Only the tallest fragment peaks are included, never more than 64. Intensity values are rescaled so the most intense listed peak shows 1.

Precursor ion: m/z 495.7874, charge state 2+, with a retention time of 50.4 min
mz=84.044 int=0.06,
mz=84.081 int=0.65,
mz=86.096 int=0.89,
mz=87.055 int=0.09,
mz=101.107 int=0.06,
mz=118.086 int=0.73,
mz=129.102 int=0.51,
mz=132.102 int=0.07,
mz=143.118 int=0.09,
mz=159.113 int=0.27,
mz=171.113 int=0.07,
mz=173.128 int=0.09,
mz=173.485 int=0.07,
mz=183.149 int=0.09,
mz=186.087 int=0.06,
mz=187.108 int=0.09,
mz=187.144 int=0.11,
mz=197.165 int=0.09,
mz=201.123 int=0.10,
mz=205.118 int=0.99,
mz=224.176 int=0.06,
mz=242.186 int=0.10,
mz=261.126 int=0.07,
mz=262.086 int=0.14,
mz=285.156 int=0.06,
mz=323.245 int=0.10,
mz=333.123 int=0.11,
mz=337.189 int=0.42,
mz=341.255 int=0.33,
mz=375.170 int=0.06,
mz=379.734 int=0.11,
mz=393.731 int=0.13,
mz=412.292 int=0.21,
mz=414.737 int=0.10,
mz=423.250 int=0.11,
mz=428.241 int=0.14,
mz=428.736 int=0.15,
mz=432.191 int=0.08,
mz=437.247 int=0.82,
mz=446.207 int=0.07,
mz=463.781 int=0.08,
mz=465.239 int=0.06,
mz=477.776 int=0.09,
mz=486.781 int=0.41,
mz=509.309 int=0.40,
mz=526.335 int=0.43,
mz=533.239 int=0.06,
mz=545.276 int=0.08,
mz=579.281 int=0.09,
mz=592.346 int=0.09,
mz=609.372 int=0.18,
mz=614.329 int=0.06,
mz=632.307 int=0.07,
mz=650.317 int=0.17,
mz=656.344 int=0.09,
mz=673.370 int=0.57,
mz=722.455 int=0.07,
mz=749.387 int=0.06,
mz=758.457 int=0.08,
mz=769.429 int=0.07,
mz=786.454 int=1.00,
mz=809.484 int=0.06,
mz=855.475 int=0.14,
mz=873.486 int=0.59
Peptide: KLVANM[Oxidation]LSV, near certain, 99%
Elemental formula: C43H79N11O13S; Monoisotopic mass: 989.5580 Da; Bond coverage: 7 of 8; Measured neutral mass: 989.560 Da; Residues whose order the peaks leave open: K1-L2
Peaks accounted for:
84.081  imm(K-NH3)
86.096  imm(L/I)
87.055  imm(N)
101.107  a(1)
118.086  y(1)
143.118  VA-CO internal
171.113  VA internal
173.128  LS-CO internal
186.087  AN internal
187.108  y(2)-H2O
201.123  LS internal
205.118  y(2)
224.176  b(2)-H2O
242.186  b(2)
261.126  M[Oxidation]L internal
262.086  NM[Oxidation] internal
285.156  VAN internal
323.245  b(3)-H2O
333.123  ANM[Oxidation] internal
337.189  b(6)(2+)
341.255  b(3)
375.170  NM[Oxidation]L internal
393.731  b(7)(2+)
412.292  b(4)
428.241  b(8)-H2O(2+)
428.736  b(8)-NH3(2+)
432.191  VANM[Oxidation] internal
437.247  b(8)(2+)
446.207  ANM[Oxidation]L internal
465.239  y(4)
486.781  prec-H2O(2+)
509.309  b(5)-NH3
526.335  b(5)
579.281  y(5)
609.372  b(6)-CH4SO
632.307  y(6)-H2O
650.317  y(6)
656.344  b(6)-NH3
673.370  b(6)
722.455  b(7)-CH4SO
749.387  y(7)
758.457  a(7)
769.429  b(7)-NH3
786.454  b(7)
809.484  b(8)-CH4SO
855.475  b(8)-H2O
873.486  b(8)

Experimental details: The sample originates from Homo sapiens. Sample conditions: run type: fraction series; strain: SK-N-MC expressing HLA-A*02:01; material: cells; health: Ewing sarcoma; treatment: interferon gamma; dose: 100 IU/mL; time: 24 h; extract: HLA class I peptides (bb7.2 immunoprecipitation); fraction: 3. No enzymatic digestion preceded the measurement of these peptides. Acquisition details: instrument Orbitrap Fusion, fragmentation HCD.